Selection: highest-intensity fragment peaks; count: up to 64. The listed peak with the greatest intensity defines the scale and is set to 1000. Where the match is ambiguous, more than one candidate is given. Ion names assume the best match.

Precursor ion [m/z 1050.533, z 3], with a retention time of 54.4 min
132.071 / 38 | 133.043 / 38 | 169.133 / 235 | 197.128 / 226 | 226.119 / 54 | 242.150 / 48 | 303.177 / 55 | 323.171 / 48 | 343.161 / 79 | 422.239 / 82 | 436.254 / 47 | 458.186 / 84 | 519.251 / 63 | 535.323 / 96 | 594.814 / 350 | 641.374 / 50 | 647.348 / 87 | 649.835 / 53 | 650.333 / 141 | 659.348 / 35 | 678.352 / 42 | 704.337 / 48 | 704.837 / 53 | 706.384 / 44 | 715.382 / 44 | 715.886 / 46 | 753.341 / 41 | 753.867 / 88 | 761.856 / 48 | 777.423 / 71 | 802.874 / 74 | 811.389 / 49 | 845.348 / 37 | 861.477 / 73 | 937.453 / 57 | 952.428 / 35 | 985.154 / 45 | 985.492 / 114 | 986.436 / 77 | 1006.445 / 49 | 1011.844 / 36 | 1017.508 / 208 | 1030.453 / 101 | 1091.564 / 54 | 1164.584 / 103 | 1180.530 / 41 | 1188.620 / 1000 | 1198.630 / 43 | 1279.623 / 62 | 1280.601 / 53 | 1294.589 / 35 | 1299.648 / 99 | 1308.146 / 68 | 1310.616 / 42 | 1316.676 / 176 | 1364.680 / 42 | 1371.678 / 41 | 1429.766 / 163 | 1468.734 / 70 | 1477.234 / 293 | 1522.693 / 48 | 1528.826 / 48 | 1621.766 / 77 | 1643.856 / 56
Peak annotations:
mz,ion
303.177,y3 +AGR
519.251,y5 +SE
647.348,y6 +K
861.477,y8 +TI
1091.564,y10 +TE
1188.620,y11 +P
594.814,y11++
1316.676,y12 +Q
1429.766,y13 +L
715.382,y13++
1528.826,y14 +V
1643.856,y15 +D
1308.146,y24++
1364.680,y25++ +L
1477.234,y27++ +PQ
985.154,y27+++
1017.508,y28+++ +P
197.128,b2 +VP
422.239,b4 +PQ
535.323,b5 +L
706.384,b7 +GN
777.423,b8 +A
937.453,b9 +C[Carbamidomethyl]
1164.584,b11 +NL
1621.766,b15
1299.648,y12-NH3
649.835,y12-H2O++
650.333,y12-NH3++
1468.734,y27-NH3++
169.133,a2
226.119,int. PQ
242.150,int. QL
323.171,int. PPQ
343.161,int. NLD
436.254,int. PPQL
458.186,int. DNLD
133.043,imm C(cam)
715.886,y13++ 13C
985.492,y27+++ 13C
Candidate: VPPQLGNAC[Carbamidomethyl]NLDNLDVLQPTETIKSEAGR, 50%; VPPQIGNAC[Carbamidomethyl]NLDNLDVLQPTETIKSEAGR, 50%

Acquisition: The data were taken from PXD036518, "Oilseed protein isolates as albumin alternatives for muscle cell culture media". Alkaline extraction (pH 12.5), acid precipitation (pH 4.5), resolubilization at pH 7.2, 3 kDa ultrafiltration; DTT/IAA, S-trap trypsin digestion; nanoLC C18 100-min gradient, Orbitrap Exploris 480 DDA. Conditions of this sample: organism: Brassica napus; material: rapeseed protein isolate; extract: alkaline extraction, acid precipitation, soluble at pH 7.2, ultrafiltration 3 kDa. Digest: trypsin. Spectra were recorded on Orbitrap Exploris 480 using HCD fragmentation.